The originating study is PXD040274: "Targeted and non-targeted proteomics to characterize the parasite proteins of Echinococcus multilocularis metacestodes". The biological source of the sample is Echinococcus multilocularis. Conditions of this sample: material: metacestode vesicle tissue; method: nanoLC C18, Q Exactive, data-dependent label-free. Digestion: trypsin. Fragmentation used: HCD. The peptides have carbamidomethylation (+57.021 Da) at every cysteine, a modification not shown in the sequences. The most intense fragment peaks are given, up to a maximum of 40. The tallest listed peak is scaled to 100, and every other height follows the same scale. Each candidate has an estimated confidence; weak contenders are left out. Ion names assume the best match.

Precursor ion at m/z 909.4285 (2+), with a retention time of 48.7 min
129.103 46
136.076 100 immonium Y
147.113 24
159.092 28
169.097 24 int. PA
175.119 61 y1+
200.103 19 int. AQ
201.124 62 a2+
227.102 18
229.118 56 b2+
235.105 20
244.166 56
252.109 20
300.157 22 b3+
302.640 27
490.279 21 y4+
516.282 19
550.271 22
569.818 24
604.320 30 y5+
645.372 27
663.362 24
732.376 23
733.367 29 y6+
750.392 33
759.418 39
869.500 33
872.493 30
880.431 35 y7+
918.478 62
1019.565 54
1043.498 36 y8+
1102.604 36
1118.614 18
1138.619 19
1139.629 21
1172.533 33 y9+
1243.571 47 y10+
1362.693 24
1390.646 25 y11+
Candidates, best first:
- DLAQFAEYFENPAFR (confident)
Modifications: none
Chemical formula: C85H116N20O25
Intensity explained: 45%
Protein: Elongator complex protein 3 (EmuJ_000482000, A0A068XYN8)
Measured neutral mass: 1816.842 Da